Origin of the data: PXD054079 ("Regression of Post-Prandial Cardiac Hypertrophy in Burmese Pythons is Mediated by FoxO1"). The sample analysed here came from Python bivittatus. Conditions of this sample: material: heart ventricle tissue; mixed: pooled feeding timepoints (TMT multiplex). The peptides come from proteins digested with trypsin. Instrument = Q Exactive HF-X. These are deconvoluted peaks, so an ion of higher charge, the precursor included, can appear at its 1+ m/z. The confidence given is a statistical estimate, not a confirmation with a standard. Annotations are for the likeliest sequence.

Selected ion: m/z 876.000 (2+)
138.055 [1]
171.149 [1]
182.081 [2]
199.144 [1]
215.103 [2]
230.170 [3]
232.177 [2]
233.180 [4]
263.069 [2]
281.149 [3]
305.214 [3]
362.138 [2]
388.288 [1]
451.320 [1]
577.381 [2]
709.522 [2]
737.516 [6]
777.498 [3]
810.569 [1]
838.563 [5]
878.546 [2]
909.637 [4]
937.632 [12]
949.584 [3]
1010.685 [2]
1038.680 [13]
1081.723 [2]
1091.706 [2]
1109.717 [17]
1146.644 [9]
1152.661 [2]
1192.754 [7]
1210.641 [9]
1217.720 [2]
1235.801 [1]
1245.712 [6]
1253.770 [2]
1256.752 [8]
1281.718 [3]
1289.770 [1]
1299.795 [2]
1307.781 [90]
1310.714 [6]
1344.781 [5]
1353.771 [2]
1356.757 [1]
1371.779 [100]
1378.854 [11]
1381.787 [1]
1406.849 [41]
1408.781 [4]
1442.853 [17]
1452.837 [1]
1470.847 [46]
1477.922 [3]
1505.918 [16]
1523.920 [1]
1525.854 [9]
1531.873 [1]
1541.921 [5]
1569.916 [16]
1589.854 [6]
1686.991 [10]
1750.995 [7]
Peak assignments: 182.081 = y1 +Y, 281.149 = y2 +V, 737.516 = b1 +[TMTpro]-K[TMTpro], 838.563 = b2 +T, 937.632 = b3 +V, 1038.680 = b4 +T, 1109.717 = b5 +A, 1256.752 = b6 +M[Oxidation], 1371.779 = b7 +D, 1470.847 = b8 +V, 1569.916 = b9 +V, 1091.706 = b5-H2O, 1192.754 = b6-CH4SO, 1307.781 = b7-CH4SO, 1353.771 = b7-H2O, 1406.849 = b8-CH4SO, 1452.837 = b8-H2O, 1505.918 = b9-CH4SO, 709.522 = a1, 810.569 = a2, 909.637 = a3, 1010.685 = a4, 1081.723 = a5, 1442.853 = a8, 1541.921 = a9, 1750.995 = p, 171.149 = internal-VV-CO, 199.144 = internal-VV, 215.103 = internal-DV, 263.069 = internal-M[Oxidation]D, 362.138 = internal-M[Oxidation]DV, 305.214 = whole tag
Plausible peptides:
- [TMTpro]-K[TMTpro]TVTAM[Oxidation]DVVY, probability 0.99
Elemental formula: C66[13C]14H133N13[15N]4O23S
Calculated mass: 1749.9832 Da
Matched intensity: 79%
Cleavages seen: 9 of 9
Neutral mass: 1749.985 Da
Peptide ends: one end was not made by the enzyme
Order not fixed by the main ion series: none